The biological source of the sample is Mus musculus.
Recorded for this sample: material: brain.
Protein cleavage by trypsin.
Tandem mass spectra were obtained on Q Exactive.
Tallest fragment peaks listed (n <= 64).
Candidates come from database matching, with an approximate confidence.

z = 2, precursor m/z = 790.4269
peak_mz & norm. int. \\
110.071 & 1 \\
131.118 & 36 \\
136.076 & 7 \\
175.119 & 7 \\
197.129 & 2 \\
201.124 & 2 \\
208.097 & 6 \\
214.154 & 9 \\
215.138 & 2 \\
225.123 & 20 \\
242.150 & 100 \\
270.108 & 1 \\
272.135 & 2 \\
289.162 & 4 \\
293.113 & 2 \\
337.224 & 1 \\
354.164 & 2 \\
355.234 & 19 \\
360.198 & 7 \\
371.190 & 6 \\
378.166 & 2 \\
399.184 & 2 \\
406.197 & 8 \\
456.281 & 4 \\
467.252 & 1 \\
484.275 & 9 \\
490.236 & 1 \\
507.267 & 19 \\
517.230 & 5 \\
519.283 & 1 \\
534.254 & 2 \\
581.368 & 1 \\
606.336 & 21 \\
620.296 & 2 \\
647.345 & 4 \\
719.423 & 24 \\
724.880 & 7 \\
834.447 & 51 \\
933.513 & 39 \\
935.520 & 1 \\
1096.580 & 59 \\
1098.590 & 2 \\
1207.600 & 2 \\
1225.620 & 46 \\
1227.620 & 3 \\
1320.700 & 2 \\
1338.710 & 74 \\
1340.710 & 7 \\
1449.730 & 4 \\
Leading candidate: LQLEYVDIVFANR
Posterior probability: 99%
Modifications: none | Molecular formula: C73H114N18O21 | Error: -0.9 ppm | Explained intensity: 88% | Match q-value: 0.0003 | From protein: Voltage-gated potassium channel subunit beta-3 (Kcnab3, P97382) | Order not fixed by the main ion series: L1-Q2
Fragment assignments: imm(Y) (136.08); y1 (175.12); a2 (214.15); b2-NH3 (225.12); b2 (242.15); y2-NH3 (272.14); y2 (289.16); int. EY (293.11); b3-H2O (337.22); b3 (355.23); y3 (360.20); int. QLE (371.19); int. YVD (378.17); int. LEY (406.20); a4 (456.28); b4 (484.28); y4-NH3 (490.24); y4 (507.27); int. QLEY (534.25); y5 (606.34); b5 (647.35); y6 (719.42); y12-H2O++ (724.88); y7 (834.45); y8 (933.51); y9 (1096.58); y10-H2O (1207.60); y10 (1225.62); y11-H2O (1320.70); y11 (1338.71); y12-NH3 (1449.73)